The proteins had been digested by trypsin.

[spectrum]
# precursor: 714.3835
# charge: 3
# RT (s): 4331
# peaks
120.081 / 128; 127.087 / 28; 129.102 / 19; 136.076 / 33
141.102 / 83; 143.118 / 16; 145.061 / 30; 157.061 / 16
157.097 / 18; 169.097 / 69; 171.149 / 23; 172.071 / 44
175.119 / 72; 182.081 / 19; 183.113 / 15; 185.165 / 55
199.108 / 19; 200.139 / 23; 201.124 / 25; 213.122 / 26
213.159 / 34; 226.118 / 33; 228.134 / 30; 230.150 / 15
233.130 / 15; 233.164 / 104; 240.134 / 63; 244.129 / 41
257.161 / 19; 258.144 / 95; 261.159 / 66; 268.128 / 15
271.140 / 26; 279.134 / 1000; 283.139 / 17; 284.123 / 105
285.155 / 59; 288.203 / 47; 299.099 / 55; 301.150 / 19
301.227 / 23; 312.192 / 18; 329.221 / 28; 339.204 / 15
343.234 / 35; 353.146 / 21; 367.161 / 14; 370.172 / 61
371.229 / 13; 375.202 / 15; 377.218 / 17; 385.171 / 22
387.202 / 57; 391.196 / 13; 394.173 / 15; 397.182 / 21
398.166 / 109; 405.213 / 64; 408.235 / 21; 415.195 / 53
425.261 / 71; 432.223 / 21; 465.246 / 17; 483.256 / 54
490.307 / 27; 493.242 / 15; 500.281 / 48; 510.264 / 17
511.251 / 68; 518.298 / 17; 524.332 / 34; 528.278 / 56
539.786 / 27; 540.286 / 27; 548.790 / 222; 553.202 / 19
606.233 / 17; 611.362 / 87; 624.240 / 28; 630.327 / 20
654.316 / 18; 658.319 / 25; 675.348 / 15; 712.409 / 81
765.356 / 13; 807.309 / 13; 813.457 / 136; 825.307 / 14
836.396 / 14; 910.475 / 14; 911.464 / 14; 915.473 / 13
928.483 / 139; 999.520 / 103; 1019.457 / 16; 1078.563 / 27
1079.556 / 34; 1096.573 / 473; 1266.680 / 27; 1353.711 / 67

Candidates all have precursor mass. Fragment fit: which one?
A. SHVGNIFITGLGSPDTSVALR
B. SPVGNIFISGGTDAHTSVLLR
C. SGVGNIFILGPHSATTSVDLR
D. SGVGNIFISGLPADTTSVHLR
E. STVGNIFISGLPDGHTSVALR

Chosen: D (SGVGNIFISGLPADTTSVHLR). Matched ions (b and y): 2 for A, 2 for B, 9 for C, 19 for D and 2 for E.

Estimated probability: 99%
Identified fragments: 175.119 = y(1), 288.203 = y(2), 425.261 = y(3), 524.332 = y(4), 611.362 = y(5), 712.409 = y(6), 813.457 = y(7), 928.483 = y(8), 999.520 = y(9), 1096.573 = y(10), 548.790 = y(10)²⁺, 1266.680 = y(12), 1353.711 = y(13), 145.061 = b(2), 244.129 = b(3), 301.150 = b(4), 415.195 = b(5), 528.278 = b(6), 675.348 = b(7), 408.235 = y(3)-NH3, 910.475 = y(8)-H2O, 911.464 = y(8)-NH3, 1078.563 = y(10)-H2O, 1079.556 = y(10)-NH3, 539.786 = y(10)-H2O²⁺, 226.118 = b(3)-H2O, 283.139 = b(4)-H2O, 397.182 = b(5)-H2O, 398.166 = b(5)-NH3, 510.264 = b(6)-H2O, 511.251 = b(6)-NH3, 658.319 = b(7)-NH3, 500.281 = a(6), 129.102 = int GV-CO, 141.102 = int PA-CO, 157.097 = int GV, 169.097 = int PA, 172.071 = int GN, 183.113 = int IS-H2O, 200.139 = int NI-CO, 201.124 = int IS, 228.134 = int NI, 233.164 = int IF-CO, 240.134 = int ISG-H2O, 258.144 = int ISG, 261.159 = int IF, 271.140 = int VGN, 284.123 = int PAD, 285.155 = int GNI, 339.204 = int GLPA, 371.229 = int ISGL, 375.202 = int NIF, 385.171 = int PADT, 405.213 = int FISG, 432.223 = int GNIF, 120.081 = F immonium, 540.286 = y(10)-H2O²⁺+i